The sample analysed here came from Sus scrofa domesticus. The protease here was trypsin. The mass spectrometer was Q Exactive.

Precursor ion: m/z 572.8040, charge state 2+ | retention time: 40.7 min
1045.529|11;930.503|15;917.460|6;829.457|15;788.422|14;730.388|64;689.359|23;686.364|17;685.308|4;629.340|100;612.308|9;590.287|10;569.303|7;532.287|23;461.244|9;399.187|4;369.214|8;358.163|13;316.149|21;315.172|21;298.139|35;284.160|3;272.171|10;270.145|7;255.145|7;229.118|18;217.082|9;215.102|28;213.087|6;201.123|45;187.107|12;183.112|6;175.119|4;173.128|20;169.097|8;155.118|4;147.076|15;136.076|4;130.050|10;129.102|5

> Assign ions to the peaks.
175.119 y1, 272.171 y2, 532.287 y4, 629.340 y5, 315.172 y5++, 730.388 y6, 829.457 y7, 930.503 y8, 1045.529 y9, 215.102 b2, 316.149 b3, 255.145 y2-NH3, 612.308 y5-NH3, 298.139 b3-H2O, 187.107 a2, 173.128 int TV-CO, 183.112 int TV-H2O, 201.123 int TV, 217.082 int DT, 136.076 Imm-Y

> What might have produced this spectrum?
VDTVTPPYPR - 0.99

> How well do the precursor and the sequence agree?
The calculated m/z is 572.8035, so the error is +0.9 ppm.

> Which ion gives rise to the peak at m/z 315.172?
m/z 315.172 represents y5++, namely the last 5 residues (PPYPR), charge 2+.

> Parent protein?
Vitronectin (VTN, P48819), residues 435 to 444; number of other genes with the same peptide: 21.

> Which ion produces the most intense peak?
Peak m/z 629.340 -> y5: the last 5 residues (PPYPR), charge 1+.